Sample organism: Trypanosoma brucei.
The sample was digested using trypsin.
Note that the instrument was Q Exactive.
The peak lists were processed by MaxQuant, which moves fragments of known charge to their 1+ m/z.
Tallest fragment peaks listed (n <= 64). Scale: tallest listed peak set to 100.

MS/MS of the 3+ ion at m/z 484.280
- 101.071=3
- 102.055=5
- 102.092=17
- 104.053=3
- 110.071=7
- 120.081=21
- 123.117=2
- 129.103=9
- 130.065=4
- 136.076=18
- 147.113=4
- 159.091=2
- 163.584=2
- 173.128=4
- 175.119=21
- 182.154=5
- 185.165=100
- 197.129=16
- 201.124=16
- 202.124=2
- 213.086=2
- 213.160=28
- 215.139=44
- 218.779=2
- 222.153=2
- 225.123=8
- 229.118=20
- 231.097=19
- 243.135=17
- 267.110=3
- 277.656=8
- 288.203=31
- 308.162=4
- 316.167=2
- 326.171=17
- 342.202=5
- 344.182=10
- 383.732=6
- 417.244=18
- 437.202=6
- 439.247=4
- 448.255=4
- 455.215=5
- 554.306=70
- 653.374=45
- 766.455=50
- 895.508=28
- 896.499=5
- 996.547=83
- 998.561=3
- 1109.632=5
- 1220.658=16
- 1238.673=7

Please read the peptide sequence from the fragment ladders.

The precursor has m/z 484.280 and charge 3+, which gives a neutral mass of 1449.818 Da.

y series, C-terminal end first, starting from the mass of water plus a proton (19.018):
y1 175.119: +156.101 = R
y2 288.203: +113.084 = L/I
y3 417.244: +129.041 = E
y4 554.306: +137.062 = H
y5 653.374: +99.068 = V
y6 766.455: +113.081 = L/I
y7 895.508: +129.053 = E
y8 996.547: +101.039 = T
y9 1109.632: +113.085 = L/I
y10 1238.673: +129.041 = E
From the final y ion to the full peptide (MH+): 212.15 = a gap that fits L/I + V (order open)

Beginning at a proton (1.007), read the b ions from the N-terminus:
b2 213.160: +212.153 = a gap that fits L/I + V (order open)
b3 342.202: +129.042 = E

That gives <212.153>ELTELVHELR; these steps do not settle the rest. Read L as L or I.

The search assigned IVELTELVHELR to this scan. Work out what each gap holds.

IV accounts for the 212.153 gap (calc. 212.152).
Whole peptide: calculated 1449.819 Da, measured 1449.818.

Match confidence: confident, 99%
Peak identities: immonium E 102.055, immonium H 110.071, y1 175.119, a2 185.165, int. LT-18 197.129, int. VE-28 201.124, int. TE-18 213.086, b2 213.160, int. LT 215.139, int. EL-18 225.123, int. VE 229.118, int. TE 231.097, int. EL 243.135, int. HE 267.110, y4^2 277.656, y2 288.203, int. ELT-18 326.171, b3 342.202, int. ELT 344.182, y6^2 383.732, y3 417.244, y7-18^2 439.247, y7^2 448.255, y4 554.306, y5 653.374, y6 766.455, y7 895.508, y8 996.547, y9 1109.632, y10-18 1220.658, y10 1238.673